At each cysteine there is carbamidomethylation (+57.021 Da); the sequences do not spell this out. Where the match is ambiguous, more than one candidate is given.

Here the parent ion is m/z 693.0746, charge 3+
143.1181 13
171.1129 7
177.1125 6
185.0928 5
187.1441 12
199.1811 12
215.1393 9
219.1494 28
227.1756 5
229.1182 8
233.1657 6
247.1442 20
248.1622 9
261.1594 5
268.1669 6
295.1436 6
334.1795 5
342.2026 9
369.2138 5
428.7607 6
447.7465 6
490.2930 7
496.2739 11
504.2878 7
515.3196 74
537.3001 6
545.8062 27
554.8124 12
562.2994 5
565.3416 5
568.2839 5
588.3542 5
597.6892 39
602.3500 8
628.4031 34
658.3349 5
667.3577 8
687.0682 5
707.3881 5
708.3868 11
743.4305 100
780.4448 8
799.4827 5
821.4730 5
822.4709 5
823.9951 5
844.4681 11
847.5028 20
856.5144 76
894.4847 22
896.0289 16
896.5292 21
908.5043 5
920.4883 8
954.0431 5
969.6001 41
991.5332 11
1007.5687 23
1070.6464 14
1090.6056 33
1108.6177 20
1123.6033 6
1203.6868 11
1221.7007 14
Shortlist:
  VFSPHVLNLTLIDLPGLTK (prob. 0.99)
Error: +1.8 ppm; Explained intensity: 75%; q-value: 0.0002; Protein match: Dynamin (WBGene00113296, A0A2A6BF09); Protein positions: 226-244; Species: Pristionchus pacificus; Neutral mass: 2076.202 Da; Order not shown by the fragments: V1-F2, P15-L17, T18-K19
Labelled peaks:
743.4305 y7
856.5144 y8
515.3196 y5
969.6001 y9
628.4031 y6
1090.6056 b10-H2O
219.1494 a2
545.8062 b10-H2O²⁺
1007.5687 b9
894.4847 b8
247.1442 b2
1108.6177 b10
1070.6464 y10
1221.7007 b11
143.1181 GL-CO internal
199.1811 LI-CO internal
554.8124 b10²⁺
187.1441 LT-CO internal
1203.6868 b11-H2O
248.1622 y2
215.1393 LT internal
342.2026 LID internal
667.3577 b6
780.4448 b7
229.1182 ID internal
602.3500 b11-H2O²⁺
171.1129 GL internal
504.2878 b9²⁺
268.1669 LPG internal
428.7607 y8²⁺
447.7465 b8²⁺
369.2138 PGLT internal
227.1756 LI internal
334.1795 b3
821.4730 b15-H2O²⁺
568.2839 b5
823.9951 y15²⁺
185.0928 SP internal
687.0682 p-H2O³⁺

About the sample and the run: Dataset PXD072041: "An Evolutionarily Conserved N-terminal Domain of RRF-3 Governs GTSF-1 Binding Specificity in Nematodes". Organisms in this study: Caenorhabditis briggsae and Pristionchus pacificus. The protease here was trypsin. Setup: Q Exactive Plus, HCD.